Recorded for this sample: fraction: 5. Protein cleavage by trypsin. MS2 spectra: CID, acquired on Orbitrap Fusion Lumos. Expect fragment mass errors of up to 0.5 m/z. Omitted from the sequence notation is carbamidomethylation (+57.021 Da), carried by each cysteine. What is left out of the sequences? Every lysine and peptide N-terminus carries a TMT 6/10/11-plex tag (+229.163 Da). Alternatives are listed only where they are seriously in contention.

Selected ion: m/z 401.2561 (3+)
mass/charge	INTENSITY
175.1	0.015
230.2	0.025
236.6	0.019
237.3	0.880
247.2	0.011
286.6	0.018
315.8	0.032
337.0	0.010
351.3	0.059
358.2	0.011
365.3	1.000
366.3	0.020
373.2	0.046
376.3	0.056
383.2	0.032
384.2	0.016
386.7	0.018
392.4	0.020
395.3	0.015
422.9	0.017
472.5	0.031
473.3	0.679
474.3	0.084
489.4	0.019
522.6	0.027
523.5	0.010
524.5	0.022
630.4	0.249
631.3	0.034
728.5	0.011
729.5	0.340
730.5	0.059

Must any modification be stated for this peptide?
No modification to report.

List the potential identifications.
SLEAVPK
Estimated probability: 98%

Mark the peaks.
| m/z | ion |
|---|---|
| 237.3 | y2++ |
| 315.8 | b4++ |
| 365.3 | b5++ |
| 376.3 | y1 |
| 473.3 | y2 |
| 474.3 | y2 isotope |
| 630.4 | b4 |
| 631.3 | b4 isotope |
| 729.5 | b5 |
| 730.5 | b5 isotope |

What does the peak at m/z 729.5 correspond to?
Ion: b5. m/z: 729.5. Corresponds to the first 5 residues (SLEAV), charge 1+.

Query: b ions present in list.
b4 and b5.

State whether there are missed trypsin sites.
Zero.

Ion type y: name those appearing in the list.
y1 and y2.